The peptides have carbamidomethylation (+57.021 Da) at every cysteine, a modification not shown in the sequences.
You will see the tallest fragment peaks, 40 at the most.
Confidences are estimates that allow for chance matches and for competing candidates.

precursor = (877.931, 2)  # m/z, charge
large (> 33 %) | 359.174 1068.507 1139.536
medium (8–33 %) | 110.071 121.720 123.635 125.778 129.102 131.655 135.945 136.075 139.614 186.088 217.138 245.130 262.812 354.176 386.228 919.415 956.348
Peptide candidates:
- MLNASVAGGAATTTYGNR, probability 60%
Peak labels: y12 1139.536 | y11 1068.507 | b3 359.174 | imm Y 136.075 | a2 217.138 | int NA 186.088 | b2 245.130

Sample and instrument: The analysed material came from Synechococcus elongatus PCC 7942 = FACHB-805. The sample: strain: PCC 7942; material: cells; genotype: sucrose export strain (CscB-SPS); extract: streptavidin-enriched biotinylated proteins; comparison: NblS-APEX2 bait versus parent strain without fusion. Proteolysis was carried out with trypsin. Measurements were performed with Q Exactive as the instrument. Processing: isotope clusters collapsed and converted to charge 1; other peaks left as measured.